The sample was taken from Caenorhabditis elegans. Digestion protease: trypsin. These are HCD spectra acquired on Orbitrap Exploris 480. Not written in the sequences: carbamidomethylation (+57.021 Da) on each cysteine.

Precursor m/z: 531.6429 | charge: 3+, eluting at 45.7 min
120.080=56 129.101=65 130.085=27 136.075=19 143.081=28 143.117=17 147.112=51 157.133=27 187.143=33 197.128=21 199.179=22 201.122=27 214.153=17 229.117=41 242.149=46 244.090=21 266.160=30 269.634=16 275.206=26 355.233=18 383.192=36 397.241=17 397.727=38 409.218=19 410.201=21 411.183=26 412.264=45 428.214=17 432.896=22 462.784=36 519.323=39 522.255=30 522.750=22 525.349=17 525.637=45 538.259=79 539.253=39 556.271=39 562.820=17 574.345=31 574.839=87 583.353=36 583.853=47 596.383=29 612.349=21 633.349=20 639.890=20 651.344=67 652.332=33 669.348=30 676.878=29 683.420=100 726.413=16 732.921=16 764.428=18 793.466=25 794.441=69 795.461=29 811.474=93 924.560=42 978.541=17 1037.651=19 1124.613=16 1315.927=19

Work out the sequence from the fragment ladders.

The precursor has m/z 531.6429 and charge 3+, which gives a neutral mass of 1591.907 Da.

y series, C-terminal end first, starting from the mass of water plus a proton (19.018):
y1 147.112: +128.094 = K
y2 275.206: +128.094 = K
y3 412.264: +137.058 = H
y4 525.349: +113.085 = L/I
y5 596.383: +71.034 = A
y6 683.420: +87.037 = S
y7 811.474: +128.054 = Q
y8 924.560: +113.086 = L/I
y9 1037.651: +113.091 = L/I
From: last y ion; to: whole peptide (MH+); difference: 555.26 = a gap that this step does not resolve

b ions, from the N-terminus, starting at a proton (1.007):
b2 244.090: +243.083 = possibly D + Q, or E + N, or G + W
b4 428.214: +184.124 = possibly A + L/I
b5 556.271: +128.057 = Q
b6 669.348: +113.077 = L/I

What the steps support is [243.083][184.124]QLLQSALHKK; they leave the rest open. I and L are not distinguished.

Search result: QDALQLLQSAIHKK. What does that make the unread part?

243.083 Da is QD, whose residues add up to 243.086.
184.124 Da is AL, whose residues add up to 184.121.
Total: 1591.905 Da calculated, 1591.907 Da from the precursor.

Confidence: 0.99
Marked peaks: 147.11 (y1), 275.21 (y2), 412.26 (y3), 525.35 (y4), 596.38 (y5), 683.42 (y6), 811.47 (y7), 924.56 (y8), 462.78 (y8 2+), 1037.65 (y9), 519.32 (y9 2+), 583.35 (y10 2+), 639.89 (y11 2+), 732.92 (y13 2+), 244.09 (b2), 428.21 (b4), 556.27 (b5), 669.35 (b6), 129.10 (y1-H2O), 130.09 (y1-NH3), 793.47 (y7-H2O), 794.44 (y7-NH3), 397.24 (y7-H2O 2+), 397.73 (y7-NH3 2+), 574.35 (y10-H2O 2+), 574.84 (y10-NH3 2+), 410.20 (b4-H2O), 411.18 (b4-NH3), 538.26 (b5-H2O), 539.25 (b5-NH3), 651.34 (b6-H2O), 652.33 (b6-NH3), 764.43 (b7-H2O), 525.64 (prec-H2O 3+), 214.15 (internal-LQ-CO), 242.15 (internal-LQ), 266.16 (internal-HK), 355.23 (internal-LQL), 409.22 (internal-SAIH), 583.85 (y10 2+ 13C)